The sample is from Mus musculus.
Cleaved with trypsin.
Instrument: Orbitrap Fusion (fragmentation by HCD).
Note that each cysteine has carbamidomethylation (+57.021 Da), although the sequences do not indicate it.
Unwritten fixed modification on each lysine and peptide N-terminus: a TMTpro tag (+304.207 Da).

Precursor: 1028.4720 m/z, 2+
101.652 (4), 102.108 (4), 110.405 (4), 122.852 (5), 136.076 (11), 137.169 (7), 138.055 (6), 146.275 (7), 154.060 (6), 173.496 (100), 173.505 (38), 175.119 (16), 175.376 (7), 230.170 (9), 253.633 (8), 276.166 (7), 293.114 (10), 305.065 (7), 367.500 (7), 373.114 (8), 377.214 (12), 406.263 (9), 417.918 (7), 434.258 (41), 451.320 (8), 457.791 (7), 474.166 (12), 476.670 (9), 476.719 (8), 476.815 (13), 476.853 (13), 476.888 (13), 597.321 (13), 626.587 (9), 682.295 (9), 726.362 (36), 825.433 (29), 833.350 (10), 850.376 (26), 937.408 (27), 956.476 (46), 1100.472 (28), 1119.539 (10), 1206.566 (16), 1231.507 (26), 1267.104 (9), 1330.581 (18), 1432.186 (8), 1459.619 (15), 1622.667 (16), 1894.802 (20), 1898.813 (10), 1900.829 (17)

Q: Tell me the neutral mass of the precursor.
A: Computed: 2054.929 Da. Method: (m/z − 1.00728) × 2.

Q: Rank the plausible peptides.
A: EYEVMYSPSCETTR (confidence 0.99)

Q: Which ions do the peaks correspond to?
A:
| m/z | ion |
|---|---|
| 956.476 | b5 |
| 434.258 | b1 |
| 726.362 | b3 |
| 825.433 | b4 |
| 1100.472 | y9 |
| 937.408 | y8 |
| 1231.507 | y10 |
| 850.376 | y7 |
| 1330.581 | y11 |
| 1622.667 | y13 |
| 175.119 | y1 |
| 1206.566 | b7 |
| 1459.619 | y12 |
| 597.321 | b2 |
| 377.214 | y3 |
| 474.166 | int. PSCE |
| 136.076 | Imm-Y |
| 833.350 | y7-17 |
| 293.114 | int. YE |
| 1119.539 | b6 |
| 406.263 | a1 |
| 276.166 | y2 |

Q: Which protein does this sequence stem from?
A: La-related protein 4 (Larp4, Q8BWW4), residues 63 to 76.

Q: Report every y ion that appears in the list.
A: y1, y2, y3, y7, y8, y9, y10, y11, y12 and y13.

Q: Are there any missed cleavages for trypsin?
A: None were missed.